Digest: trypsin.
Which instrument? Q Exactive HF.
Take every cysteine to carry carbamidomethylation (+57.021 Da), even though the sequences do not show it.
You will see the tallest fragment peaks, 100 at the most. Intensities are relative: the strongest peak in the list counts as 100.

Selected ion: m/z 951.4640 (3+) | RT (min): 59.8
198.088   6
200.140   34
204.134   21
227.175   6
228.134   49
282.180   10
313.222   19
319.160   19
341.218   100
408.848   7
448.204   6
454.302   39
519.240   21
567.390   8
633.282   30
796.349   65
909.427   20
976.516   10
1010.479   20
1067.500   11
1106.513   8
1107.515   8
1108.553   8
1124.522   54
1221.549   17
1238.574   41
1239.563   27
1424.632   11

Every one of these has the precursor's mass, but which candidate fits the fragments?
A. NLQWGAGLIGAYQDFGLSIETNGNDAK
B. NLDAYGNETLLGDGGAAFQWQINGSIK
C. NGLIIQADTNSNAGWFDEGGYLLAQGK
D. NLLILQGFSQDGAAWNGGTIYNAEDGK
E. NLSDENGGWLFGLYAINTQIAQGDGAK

Answer D: NLLILQGFSQDGAAWNGGTIYNAEDGK.

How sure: 0.99
Peak annotations: y2 +GK 204.134, y3 +D 319.160, y4 +E 448.204, y5 +A 519.240, y6 +N 633.282, y7 +Y 796.349, y8 +I 909.427, y9 +T 1010.479, y10 +G 1067.500, y11 +G 1124.522, y12 +N 1238.574, y13 +W 1424.632, b2 +NL 228.134, b3 +L 341.218, b4 +I 454.302, b5 +L 567.390, y11-H2O 1106.513, y12-NH3 1221.549, a2 200.140, a3 313.222, internal LL 227.175, y11-H2O isotope 1107.515